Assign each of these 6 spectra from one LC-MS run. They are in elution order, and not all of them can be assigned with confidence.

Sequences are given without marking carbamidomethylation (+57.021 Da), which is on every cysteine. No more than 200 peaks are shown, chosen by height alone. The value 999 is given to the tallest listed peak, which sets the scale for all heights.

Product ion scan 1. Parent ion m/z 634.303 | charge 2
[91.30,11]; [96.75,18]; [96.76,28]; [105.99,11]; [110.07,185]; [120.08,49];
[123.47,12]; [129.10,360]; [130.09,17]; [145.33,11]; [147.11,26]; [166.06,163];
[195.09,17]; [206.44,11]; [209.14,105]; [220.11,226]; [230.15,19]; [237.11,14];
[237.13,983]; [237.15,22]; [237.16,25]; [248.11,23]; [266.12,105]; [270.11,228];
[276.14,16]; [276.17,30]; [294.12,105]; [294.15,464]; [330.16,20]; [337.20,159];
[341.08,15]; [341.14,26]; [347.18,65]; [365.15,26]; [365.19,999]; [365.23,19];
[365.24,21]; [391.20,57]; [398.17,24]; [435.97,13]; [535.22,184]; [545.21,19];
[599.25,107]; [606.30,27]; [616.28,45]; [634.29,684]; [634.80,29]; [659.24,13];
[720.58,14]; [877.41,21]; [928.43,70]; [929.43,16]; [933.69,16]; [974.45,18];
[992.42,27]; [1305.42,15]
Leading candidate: FKDGPVQSDM(ox)K (prob. 0.90)
Share of listed intensity explained: 12% | Bond coverage: 4 of 10 | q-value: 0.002
Assignments: y1 = 147.11, y8 = 877.41, y9 = 992.42, b2 = 276.17, b3 = 391.20, b9 = 974.45, y1-18 = 129.10, y1-17 = 130.09, y2-64 = 230.15, y9-64 = 928.43, F immonium = 120.08, y9-64 isotope = 929.43

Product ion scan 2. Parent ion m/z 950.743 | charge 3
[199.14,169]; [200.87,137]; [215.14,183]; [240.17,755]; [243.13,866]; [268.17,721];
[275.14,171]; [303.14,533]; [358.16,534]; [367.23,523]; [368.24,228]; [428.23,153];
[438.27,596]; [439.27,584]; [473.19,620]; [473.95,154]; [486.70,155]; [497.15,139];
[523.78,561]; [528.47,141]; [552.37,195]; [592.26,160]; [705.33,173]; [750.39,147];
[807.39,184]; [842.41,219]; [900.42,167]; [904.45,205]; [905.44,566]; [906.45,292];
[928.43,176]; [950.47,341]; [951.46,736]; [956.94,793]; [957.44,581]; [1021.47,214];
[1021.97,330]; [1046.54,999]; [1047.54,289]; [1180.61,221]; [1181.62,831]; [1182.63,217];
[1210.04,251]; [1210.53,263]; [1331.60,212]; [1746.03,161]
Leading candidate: (ac)-M(ox)LEDDFEGGDAGASSTYPAQCSSLRK (prob. 0.90)
Share of listed intensity explained: 36% | Bond coverage: 7 of 25 | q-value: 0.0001
Assignments: y6 = 750.39, y9 = 1046.54, y9^2+ = 523.78, y16^2+ = 842.41, y18^2+ = 928.43, y19^2+ = 956.94, y20^2+ = 1021.47, b2 = 303.14, LED internal = 358.16, LEDD internal = 473.19, y19^2+ isotope = 957.44, y20^2+ isotope = 1021.97, y9 isotope = 1047.54

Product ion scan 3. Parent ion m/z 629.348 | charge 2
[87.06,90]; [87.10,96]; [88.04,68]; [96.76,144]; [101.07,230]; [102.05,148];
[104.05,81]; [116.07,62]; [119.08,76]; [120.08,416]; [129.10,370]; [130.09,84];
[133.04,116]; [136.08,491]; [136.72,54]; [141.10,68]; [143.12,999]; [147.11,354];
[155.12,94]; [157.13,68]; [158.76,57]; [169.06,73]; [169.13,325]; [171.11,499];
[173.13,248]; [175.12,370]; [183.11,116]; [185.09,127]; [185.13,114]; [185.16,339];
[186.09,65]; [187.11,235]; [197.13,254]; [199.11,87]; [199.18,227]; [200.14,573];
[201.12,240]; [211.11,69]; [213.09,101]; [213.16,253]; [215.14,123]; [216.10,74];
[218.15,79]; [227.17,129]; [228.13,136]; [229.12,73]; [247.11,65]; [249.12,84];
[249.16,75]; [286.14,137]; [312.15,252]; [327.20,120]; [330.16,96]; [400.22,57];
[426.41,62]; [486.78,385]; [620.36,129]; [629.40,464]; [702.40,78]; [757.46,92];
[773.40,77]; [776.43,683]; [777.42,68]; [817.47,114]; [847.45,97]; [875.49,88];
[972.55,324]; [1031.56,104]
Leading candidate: GIDPVSLNMLAK (prob. 0.99)
Share of listed intensity explained: 42% | Bond coverage: 6 of 11 | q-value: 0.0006
Assignments: y1 = 147.11, y2 = 218.15, y7 = 776.43, y8 = 875.49, y9 = 972.55, y9^2+ = 486.78, b2 = 171.11, b3 = 286.14, y1-18 = 129.10, y1-17 = 130.09, y2-18 = 200.14, y2-17 = 201.12, a2 = 143.12, DPV internal = 312.15, N immonium = 87.06, D immonium = 88.04, M immonium = 104.05, y7 isotope = 777.42

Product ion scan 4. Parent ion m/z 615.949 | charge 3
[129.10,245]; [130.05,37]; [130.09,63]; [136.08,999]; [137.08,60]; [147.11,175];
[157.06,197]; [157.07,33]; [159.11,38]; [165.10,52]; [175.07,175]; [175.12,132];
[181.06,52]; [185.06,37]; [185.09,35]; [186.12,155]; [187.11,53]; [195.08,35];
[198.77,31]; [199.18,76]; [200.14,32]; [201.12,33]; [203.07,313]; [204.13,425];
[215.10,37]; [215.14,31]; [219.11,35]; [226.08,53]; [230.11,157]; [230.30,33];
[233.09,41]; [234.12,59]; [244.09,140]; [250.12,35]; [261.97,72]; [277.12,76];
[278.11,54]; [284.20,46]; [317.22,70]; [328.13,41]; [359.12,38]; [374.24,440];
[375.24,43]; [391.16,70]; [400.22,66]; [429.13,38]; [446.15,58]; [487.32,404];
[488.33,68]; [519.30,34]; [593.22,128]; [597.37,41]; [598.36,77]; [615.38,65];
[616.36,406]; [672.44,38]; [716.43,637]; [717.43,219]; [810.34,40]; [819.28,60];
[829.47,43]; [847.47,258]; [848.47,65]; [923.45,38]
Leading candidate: SDENFENYMTQIGIGK (prob. 0.99)
Share of listed intensity explained: 77% | Bond coverage: 10 of 15 | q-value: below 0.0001
Assignments: y1 = 147.11, y2 = 204.13, y3 = 317.22, y3^2+ = 159.11, y4 = 374.24, y5 = 487.32, y7 = 716.43, y8 = 847.47, b2 = 203.07, b4 = 446.15, b5 = 593.22, y1-18 = 129.10, y1-17 = 130.09, y2-18 = 186.12, y2-17 = 187.11, y6-17 = 598.36, b2-18 = 185.06, b7-17 = 819.28, a2 = 175.07, EN-18 internal = 226.08, TQ internal = 230.11, MT internal = 233.09, EN internal = 244.09, NY-28 internal = 250.12, FE internal = 277.12, NY internal = 278.11, IGI internal = 284.20, DEN internal = 359.12, ENF internal = 391.16, TQIG internal = 400.22, Y immonium = 136.08, Y immonium isotope = 137.08, y4 isotope = 375.24, y5 isotope = 488.33, y7 isotope = 717.43, y8 isotope = 848.47

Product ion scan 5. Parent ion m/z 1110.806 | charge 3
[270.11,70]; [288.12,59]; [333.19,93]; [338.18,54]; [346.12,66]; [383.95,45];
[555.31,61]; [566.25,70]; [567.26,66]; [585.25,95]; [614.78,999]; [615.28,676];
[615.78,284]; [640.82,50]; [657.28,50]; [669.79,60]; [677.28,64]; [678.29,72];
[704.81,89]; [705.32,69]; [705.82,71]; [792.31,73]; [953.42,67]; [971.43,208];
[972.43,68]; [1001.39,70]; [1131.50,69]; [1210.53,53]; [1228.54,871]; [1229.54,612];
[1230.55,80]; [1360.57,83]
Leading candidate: LGLGVDDDDAPAESAEASEEMPPLEDNDDASR (prob. 0.60)
Assignments: y3 = 333.19, y6 = 677.28, y7 = 792.31, y10 = 1131.50, y10^2+ = 566.25, y11 = 1228.54, y11^2+ = 614.78, b6 = 555.31, b10 = 971.43, y11-18 = 1210.53, b10-18 = 953.42, AES-18 internal = 270.11, AES internal = 288.12, SEE internal = 346.12, PAESAE internal = 585.25, y11^2+ isotope = 615.28, y11^2+ 2nd isotope = 615.78, b10 isotope = 972.43, y11 isotope = 1229.54, y11 2nd isotope = 1230.55

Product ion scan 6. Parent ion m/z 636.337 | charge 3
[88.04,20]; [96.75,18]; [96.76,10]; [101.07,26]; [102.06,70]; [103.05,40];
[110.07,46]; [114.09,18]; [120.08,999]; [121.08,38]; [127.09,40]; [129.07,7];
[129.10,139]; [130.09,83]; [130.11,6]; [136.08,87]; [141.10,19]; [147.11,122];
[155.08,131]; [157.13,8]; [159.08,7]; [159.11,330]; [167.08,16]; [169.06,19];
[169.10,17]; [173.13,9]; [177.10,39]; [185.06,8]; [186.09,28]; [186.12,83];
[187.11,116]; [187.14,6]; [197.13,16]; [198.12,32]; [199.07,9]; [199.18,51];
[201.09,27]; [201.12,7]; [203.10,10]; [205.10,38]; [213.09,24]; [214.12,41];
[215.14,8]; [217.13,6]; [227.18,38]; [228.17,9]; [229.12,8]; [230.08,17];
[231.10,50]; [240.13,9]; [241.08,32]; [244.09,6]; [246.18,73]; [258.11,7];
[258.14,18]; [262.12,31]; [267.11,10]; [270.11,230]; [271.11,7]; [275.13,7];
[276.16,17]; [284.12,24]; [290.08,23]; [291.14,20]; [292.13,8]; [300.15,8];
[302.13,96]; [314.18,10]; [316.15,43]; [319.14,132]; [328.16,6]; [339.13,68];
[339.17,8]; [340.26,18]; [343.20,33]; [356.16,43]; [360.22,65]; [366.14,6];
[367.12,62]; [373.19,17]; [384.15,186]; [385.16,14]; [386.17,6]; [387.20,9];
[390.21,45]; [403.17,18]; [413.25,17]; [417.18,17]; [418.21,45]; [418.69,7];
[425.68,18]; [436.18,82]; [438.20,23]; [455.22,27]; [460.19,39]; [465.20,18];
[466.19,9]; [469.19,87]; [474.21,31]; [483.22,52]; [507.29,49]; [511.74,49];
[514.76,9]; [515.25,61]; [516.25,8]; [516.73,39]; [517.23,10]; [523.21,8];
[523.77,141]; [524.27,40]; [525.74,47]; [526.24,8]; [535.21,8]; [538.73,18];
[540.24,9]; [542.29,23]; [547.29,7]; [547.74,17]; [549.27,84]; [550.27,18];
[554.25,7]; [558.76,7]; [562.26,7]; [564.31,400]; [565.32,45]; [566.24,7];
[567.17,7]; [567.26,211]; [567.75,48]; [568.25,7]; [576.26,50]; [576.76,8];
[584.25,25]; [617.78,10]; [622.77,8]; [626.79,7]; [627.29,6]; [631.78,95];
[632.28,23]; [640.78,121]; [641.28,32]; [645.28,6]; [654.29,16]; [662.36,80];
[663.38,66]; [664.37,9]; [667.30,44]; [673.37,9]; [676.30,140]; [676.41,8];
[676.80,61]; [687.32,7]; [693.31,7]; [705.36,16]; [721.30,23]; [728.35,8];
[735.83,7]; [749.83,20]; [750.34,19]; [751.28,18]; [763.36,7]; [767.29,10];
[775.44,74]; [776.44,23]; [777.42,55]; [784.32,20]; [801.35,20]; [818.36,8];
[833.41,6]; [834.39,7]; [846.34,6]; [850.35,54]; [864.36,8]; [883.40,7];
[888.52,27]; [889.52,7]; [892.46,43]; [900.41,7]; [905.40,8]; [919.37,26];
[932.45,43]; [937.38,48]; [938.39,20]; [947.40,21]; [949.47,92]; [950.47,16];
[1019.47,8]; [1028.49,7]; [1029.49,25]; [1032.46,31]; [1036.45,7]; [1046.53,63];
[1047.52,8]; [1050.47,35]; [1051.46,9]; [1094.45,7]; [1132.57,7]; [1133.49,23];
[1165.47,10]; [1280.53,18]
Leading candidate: GQKVEYQDALLLLCEK (prob. 0.90)
Share of listed intensity explained: 14% | Bond coverage: 13 of 15 | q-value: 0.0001
Assignments: y1 = 147.11, y2 = 276.16, y3 = 436.18, y4 = 549.27, y5 = 662.36, y6 = 775.44, y7 = 888.52, b2 = 186.09, b3 = 314.18, b4 = 413.25, b5 = 542.29, b6 = 705.36, b7 = 833.41, b9 = 1019.47, b10 = 1132.57, y1-18 = 129.10, y1-17 = 130.09, y2-18 = 258.14, b2-17 = 169.06, b4-18^2+ = 198.12, D immonium = 88.04, Q immonium = 101.07, E immonium = 102.06, Y immonium = 136.08, y1-18 isotope = 130.11, y6 isotope = 776.44, y7 isotope = 889.52
Probably co-isolated: SVEMHHESLTEAFPGDNVGFNVK (4+, m/z 636.80): b2 = 187.11, y2 = 246.18, b3 = 316.15, y3 = 360.22, y4 = 507.29, y5 = 564.31, b5 = 584.25, y6 = 663.38, b6 = 721.30, y7 = 777.42, b7 = 850.35, y8 = 892.46, b8 = 937.38, y9 = 949.47, y10 = 1046.53, b9 = 1050.47

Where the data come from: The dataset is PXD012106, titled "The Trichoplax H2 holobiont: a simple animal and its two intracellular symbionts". Organism of origin: Trichoplax sp. H2. The sample: material: whole animals. Proteins were cut into peptides with trypsin. Mass spectrometer Q Exactive, fragmentation HCD.